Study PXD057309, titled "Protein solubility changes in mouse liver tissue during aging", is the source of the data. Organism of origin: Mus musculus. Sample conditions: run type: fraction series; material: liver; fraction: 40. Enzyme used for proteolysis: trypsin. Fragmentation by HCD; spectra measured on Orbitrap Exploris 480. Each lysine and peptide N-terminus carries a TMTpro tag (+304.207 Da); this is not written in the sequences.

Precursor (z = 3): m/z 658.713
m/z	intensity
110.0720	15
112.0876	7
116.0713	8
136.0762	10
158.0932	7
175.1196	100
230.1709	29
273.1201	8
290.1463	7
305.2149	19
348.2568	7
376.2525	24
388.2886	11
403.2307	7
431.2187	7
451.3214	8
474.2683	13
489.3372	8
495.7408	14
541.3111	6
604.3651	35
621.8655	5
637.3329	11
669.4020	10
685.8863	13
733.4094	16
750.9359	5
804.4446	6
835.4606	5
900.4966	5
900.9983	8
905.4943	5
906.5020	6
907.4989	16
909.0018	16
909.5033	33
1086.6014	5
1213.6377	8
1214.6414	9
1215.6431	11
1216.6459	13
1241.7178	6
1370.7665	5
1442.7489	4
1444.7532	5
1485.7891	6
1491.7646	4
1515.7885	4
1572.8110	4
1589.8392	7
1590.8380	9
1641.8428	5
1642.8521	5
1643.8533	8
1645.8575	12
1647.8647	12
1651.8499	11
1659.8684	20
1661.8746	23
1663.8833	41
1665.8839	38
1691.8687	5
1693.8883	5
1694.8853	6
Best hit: ALDEATKYALDR (confident, 99%)
Chemical formula: C75[13C]14H146N18[15N]4O27; Monoisotopic mass: 1973.1079 Da; Intensity explained: 42%; Bonds covered: 11 of 11; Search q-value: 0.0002; Order not shown by the fragments: none
Assigned peaks:
110.0720	15	none
112.0876	7	Imm-R-NH3
116.0713	8	none
136.0762	10	Imm-Y
158.0932	7	y1-NH3
175.1196	100	y1
230.1709	29	none
273.1201	8	y2-NH3
290.1463	7	y2
305.2149	19	cleaved tag
348.2568	7	a1
376.2525	24	b1
388.2886	11	none
403.2307	7	y3
431.2187	7	none
451.3214	8	none
474.2683	13	y4
489.3372	8	b2
495.7408	14	none
541.3111	6	none
604.3651	35	b3
621.8655	5	none
637.3329	11	y5
669.4020	10	b7++
685.8863	13	y9++
733.4094	16	b4
750.9359	5	b8++
804.4446	6	b5
835.4606	5	none
900.4966	5	none
900.9983	8	none
905.4943	5	b6
906.5020	6	none
907.4989	16	none
909.0018	16	none
909.5033	33	none
1086.6014	5	none
1213.6377	8	none
1214.6414	9	none
1215.6431	11	none
1216.6459	13	none
1241.7178	6	y8
1370.7665	5	y9
1442.7489	4	none
1444.7532	5	none
1485.7891	6	y10
1491.7646	4	none
1515.7885	4	none
1572.8110	4	none
1589.8392	7	none
1590.8380	9	none
1641.8428	5	none
1642.8521	5	none
1643.8533	8	none
1645.8575	12	none
1647.8647	12	none
1651.8499	11	none
1659.8684	20	none
1661.8746	23	none
1663.8833	41	none
1665.8839	38	none
1691.8687	5	none
1693.8883	5	none
1694.8853	6	none